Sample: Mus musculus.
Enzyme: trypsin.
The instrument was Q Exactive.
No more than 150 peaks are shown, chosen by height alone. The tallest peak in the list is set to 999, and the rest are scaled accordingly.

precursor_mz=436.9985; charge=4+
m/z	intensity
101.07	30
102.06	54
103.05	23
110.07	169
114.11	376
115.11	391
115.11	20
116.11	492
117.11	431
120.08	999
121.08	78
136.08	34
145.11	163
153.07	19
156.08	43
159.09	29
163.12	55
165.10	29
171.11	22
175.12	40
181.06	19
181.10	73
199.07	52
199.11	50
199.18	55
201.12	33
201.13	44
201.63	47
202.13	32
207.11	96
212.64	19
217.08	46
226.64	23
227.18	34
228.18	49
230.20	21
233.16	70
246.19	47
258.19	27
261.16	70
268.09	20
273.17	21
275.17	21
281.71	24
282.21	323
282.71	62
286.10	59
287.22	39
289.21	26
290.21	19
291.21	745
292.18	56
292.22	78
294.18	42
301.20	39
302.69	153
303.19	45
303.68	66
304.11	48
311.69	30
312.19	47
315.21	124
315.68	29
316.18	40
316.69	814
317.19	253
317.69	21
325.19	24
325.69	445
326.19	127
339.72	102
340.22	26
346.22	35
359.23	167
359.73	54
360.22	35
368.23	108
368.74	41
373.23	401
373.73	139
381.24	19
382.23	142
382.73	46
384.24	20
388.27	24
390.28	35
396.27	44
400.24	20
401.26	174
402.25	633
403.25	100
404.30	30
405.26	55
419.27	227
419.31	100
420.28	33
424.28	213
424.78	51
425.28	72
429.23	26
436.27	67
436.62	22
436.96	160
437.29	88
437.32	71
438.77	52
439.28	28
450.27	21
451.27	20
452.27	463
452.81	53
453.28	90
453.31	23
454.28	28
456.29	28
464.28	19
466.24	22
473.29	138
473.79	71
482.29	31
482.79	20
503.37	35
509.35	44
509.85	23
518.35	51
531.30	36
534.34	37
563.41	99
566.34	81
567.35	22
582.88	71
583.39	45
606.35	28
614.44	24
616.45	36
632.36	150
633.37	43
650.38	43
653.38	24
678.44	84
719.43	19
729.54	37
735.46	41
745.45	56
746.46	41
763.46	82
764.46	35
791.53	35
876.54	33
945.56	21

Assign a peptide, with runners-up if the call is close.
(+144.10)-GIHPTIISESFQK(+144.10) (high)

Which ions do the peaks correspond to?
101.07 immonium Q, 102.06 immonium E, 110.07 immonium H, 114.11 tag reporter, 115.11 tag reporter, 115.11 tag reporter, 116.11 tag reporter, 117.11 tag reporter, 120.08 immonium F, 121.08 immonium F 13C, 145.11 tag ion, 171.11 PT-CO internal, 181.10 PT-H2O internal, 199.07 SE-H2O internal, 199.11 PT internal, 199.18 II-CO internal, 201.12 IS internal, 201.63 y2-NH3++, 217.08 SE internal, 226.64 b3++, 227.18 II internal, 275.17 b4++, 286.10 SES-H2O internal, 287.22 a2, 291.21 y1, 292.22 y1 13C, 294.18 PTI-H2O internal, 304.11 SES internal, 312.19 PTI internal, 315.21 b2, 316.69 b5-H2O++, 317.19 b5-H2O++ 13C, 317.69 b5-H2O++ 13C2, 325.69 b5++, 326.19 b5++ 13C, 373.23 b6-H2O++, 373.73 b6-H2O++ 13C, 382.23 b6++, 382.73 b6++ 13C, 401.26 y2-H2O, 402.25 y2-NH3, 403.25 y2-NH3 13C, 419.27 y2, 420.28 y2 13C, 424.28 a3, 425.28 a3 13C, 438.77 b7++, 439.28 b7++ 13C, 452.27 b3, 453.28 b3 13C, 454.28 b3 13C2, 473.29 b8-H2O++, 473.79 b8-H2O++ 13C, 482.29 b8++, 482.79 b8++ 13C, 566.34 y3, 567.35 y3 13C, 632.36 b5-H2O, 633.37 b5-H2O 13C, 650.38 b5, 653.38 y4, 735.46 a6, 745.45 b6-H2O, 746.46 b6-H2O 13C, 763.46 b6, 764.46 b6 13C, 876.54 b7, 945.56 b8-H2O

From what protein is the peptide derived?
T-complex protein 1 subunit delta (Cct4, P80315), residues 127 to 139.